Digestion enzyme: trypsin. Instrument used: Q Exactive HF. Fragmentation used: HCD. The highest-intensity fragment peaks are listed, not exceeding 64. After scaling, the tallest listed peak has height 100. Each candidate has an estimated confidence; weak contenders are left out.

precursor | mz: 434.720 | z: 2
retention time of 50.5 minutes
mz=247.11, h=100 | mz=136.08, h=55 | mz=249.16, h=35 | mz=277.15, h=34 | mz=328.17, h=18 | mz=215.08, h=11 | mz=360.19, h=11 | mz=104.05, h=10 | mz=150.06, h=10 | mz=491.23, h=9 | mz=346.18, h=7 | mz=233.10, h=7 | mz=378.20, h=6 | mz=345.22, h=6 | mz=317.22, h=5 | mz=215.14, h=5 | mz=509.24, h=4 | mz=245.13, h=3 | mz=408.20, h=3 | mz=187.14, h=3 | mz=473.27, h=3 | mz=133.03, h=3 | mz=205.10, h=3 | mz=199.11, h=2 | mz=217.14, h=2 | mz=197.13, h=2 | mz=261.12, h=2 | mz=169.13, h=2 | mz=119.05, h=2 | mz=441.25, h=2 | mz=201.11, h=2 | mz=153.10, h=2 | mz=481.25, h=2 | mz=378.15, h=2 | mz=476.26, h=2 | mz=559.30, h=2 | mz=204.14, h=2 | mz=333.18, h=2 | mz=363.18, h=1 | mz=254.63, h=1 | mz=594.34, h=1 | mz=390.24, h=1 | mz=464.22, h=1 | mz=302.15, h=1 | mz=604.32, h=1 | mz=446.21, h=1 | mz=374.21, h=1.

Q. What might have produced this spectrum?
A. YLMTLPM (strong, 95%)

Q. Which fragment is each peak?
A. 104.05 is immonium M, 136.08 is immonium Y, 150.06 is y1, 187.14 is internal-TL-CO, 197.13 is internal-TL-H2O, 205.10 is internal-MT-CO, 215.08 is internal-MT-H2O, 215.14 is internal-TL, 217.14 is internal-LM-CO, 233.10 is internal-MT, 245.13 is internal-LM, 247.11 is y2, 249.16 is a2, 277.15 is b2, 328.17 is internal-LMT-H2O, 346.18 is internal-LMT, 360.19 is y3, 408.20 is b3, 481.25 is a4, 491.23 is b4-H2O, 509.24 is b4, 604.32 is b5-H2O

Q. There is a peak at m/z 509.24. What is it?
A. The peak at m/z 509.24 is assigned to b4, which represents the first 4 residues (YLMT), charge 1+.

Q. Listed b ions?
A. b2, b3 and b4.

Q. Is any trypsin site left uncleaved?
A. None.

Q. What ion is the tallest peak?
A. m/z 247.11 is y2: the last 2 residues (PM), charge 1+.